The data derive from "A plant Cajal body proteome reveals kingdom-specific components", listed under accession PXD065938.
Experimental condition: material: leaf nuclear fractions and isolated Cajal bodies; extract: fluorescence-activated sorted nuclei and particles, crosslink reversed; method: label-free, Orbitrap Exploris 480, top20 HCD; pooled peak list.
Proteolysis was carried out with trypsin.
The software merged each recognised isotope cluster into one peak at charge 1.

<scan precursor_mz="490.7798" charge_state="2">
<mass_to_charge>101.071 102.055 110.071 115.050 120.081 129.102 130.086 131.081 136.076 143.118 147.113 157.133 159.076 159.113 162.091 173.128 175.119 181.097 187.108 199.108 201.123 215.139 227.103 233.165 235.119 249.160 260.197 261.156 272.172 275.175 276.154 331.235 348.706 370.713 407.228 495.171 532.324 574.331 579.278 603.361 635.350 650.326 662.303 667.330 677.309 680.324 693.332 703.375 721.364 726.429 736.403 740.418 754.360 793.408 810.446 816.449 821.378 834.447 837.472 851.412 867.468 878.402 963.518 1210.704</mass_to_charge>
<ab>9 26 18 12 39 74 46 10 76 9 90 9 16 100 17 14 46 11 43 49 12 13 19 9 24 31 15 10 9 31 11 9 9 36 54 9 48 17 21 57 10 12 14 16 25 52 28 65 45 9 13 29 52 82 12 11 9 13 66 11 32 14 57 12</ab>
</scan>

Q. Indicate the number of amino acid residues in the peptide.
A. The peptide is 9 residues long.

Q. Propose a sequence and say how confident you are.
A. LGNHLDAIK (prob. 0.99)

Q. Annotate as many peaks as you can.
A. immonium H 110.071 | y1-H2O 129.102 | y1-NH3 130.086 | a2 143.118 | y1 147.113 | y2 260.197 | y3 331.235 | y6^2 348.706 | b6 650.326 | b7 721.364 | y7 810.446 | b8 834.447 | y8 867.468

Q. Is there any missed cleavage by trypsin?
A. No missed cleavages.

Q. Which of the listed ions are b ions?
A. b6, b7 and b8.